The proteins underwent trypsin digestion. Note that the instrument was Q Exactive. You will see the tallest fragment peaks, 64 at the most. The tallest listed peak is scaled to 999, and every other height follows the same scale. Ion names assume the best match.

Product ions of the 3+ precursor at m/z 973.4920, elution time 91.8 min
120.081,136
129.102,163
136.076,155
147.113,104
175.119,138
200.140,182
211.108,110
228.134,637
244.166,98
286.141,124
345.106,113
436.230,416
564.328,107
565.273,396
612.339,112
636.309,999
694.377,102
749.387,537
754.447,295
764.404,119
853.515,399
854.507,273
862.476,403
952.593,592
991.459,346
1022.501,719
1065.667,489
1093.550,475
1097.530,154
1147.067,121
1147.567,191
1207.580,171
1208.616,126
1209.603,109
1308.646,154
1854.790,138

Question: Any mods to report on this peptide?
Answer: Yes. Reportable: carbamidomethylation on C20.

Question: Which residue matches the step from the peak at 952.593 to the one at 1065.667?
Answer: The distance between the peaks is 113.074, which fits the residue mass of leucine or isoleucine (L/I), 113.084.

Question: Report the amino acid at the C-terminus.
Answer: Arginine, i.e. R.

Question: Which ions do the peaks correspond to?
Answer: [(120.081, "immonium F"), (175.119, "y1"), (200.140, "internal-LN-CO"), (228.134, "internal-LN"), (286.141, "internal-LDG"), (345.106, "internal-GGDD"), (436.230, "y3"), (565.273, "y4"), (636.309, "y5"), (749.387, "y6"), (754.447, "b7"), (853.515, "b8"), (862.476, "y7"), (952.593, "b9"), (1022.501, "y8"), (1065.667, "b10"), (1093.550, "y9"), (1207.580, "y10"), (1308.646, "y11")]

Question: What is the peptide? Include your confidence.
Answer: KLNLDGIVVIGGDDSNTNAC(cam)LLAENFR
How sure: almost certain, 99%
Next best: none

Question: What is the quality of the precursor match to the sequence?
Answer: Since the calculated m/z is 973.4941, the error works out to -2.1 ppm.

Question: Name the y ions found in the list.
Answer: y1, y3, y4, y5, y6, y7, y8, y9, y10 and y11.